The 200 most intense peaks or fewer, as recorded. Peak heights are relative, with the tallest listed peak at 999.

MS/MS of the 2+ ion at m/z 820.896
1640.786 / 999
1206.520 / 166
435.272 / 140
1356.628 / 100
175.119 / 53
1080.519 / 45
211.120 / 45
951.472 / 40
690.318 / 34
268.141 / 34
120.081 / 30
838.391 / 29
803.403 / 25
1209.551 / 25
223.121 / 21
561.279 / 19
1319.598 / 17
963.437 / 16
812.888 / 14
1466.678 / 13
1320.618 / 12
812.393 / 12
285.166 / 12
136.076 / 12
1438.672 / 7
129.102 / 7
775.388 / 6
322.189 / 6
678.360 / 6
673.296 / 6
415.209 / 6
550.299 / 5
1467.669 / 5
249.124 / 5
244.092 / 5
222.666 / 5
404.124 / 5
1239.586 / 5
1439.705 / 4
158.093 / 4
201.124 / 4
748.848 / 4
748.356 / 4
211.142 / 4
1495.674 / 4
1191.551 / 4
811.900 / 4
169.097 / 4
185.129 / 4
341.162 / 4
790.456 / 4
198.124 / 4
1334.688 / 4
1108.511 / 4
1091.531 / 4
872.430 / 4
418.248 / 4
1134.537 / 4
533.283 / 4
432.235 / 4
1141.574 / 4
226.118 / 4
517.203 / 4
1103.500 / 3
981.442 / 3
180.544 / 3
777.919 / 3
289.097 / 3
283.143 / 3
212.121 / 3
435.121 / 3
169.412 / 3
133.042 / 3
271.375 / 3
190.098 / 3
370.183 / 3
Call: [Carbamidomethyl]-ARFEELC[Carbamidomethyl]QDLFR, moderate
Annotation:
y1	175.119
y2	322.189
y3	435.272
y4	550.299
y5	678.360
y6	838.391
y7	951.472
y8	1080.519
y9	1209.551
y10	1356.628
b2	285.166
b3	432.235
b4	561.279
b5	690.318
b6	803.403
b7	963.437
b9	1206.520
b10	1319.598
b11	1466.678
y1-NH3	158.093
y3-NH3	418.248
y9-H2O	1191.551
y11-NH3++	748.356
b2-NH3	268.141
b3-NH3	415.209
b5-NH3	673.296
a4	533.283
a11	1438.672
parent-H2O++	811.900
parent-NH3++	812.393
parent	1640.786
int(QD)	244.092
int(C[Carbamidomethyl]Q)	289.097
int(C[Carbamidomethyl]QD)	404.124
imm F	120.081
imm C(cam)	133.042
parent-NH3++ M+1	812.888
b11 M+1	1467.669

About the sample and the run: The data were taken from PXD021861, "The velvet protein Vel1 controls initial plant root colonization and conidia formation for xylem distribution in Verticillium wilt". The sample under study is from Verticillium dahliae JR2. The sample: strain: JR2; material: mycelium; medium: potato dextrose medium; time: 72 h growth; extract: GFP-Trap affinity pull-down. For digestion, trypsin was used. Which instrument? Q Exactive HF. Peaks come from MaxQuant's processed lists, in which most multiply charged fragments are given as 1+.